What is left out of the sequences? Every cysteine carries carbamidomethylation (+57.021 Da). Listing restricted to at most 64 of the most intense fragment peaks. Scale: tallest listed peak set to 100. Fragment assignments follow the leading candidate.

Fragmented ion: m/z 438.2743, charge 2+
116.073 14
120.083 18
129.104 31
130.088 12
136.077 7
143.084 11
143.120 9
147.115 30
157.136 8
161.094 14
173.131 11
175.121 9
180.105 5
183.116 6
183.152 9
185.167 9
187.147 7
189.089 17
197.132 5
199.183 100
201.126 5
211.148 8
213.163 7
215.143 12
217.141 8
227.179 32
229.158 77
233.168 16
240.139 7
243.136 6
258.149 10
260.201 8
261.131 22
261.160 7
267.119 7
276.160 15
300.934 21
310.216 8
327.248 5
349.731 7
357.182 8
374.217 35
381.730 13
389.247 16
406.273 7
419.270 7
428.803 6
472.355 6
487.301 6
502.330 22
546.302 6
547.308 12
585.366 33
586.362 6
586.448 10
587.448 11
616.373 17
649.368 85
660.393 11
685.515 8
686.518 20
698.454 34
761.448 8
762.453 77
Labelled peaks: 129.104 (y1-H2O); 130.088 (y1-NH3); 147.115 (y1); 199.183 (a2); 215.143 (internal-LE-CO); 227.179 (b2); 243.136 (internal-LE); 258.149 (y2-H2O); 261.131 (internal-LM(ox)); 276.160 (y2); 310.216 (b3-CH4SO); 349.731 (y6-CH4SO^2); 374.217 (b3); 381.730 (y6^2); 389.247 (y3); 406.273 (parent-CH4SO^2); 487.301 (b4); 502.330 (y4); 585.366 (y5-CH4SO); 649.368 (y5); 698.454 (y6-CH4SO); 762.453 (y6)
Call: ILM(ox)LLEK, very high
Theoretical neutral mass: 874.5198 Da
Precursor mass error: +16.3 ppm
Share of listed intensity explained: 57%

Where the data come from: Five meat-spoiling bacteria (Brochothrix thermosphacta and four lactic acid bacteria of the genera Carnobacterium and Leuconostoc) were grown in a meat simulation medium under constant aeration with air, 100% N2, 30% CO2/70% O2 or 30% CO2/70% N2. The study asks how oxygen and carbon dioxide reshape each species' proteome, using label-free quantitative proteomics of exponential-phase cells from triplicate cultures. Experimental condition: material: bacterial cells; medium: meat simulation medium; time: exponential growth phase. Protein cleavage by trypsin. Instrument = Q Exactive HF-X; fragmentation = HCD.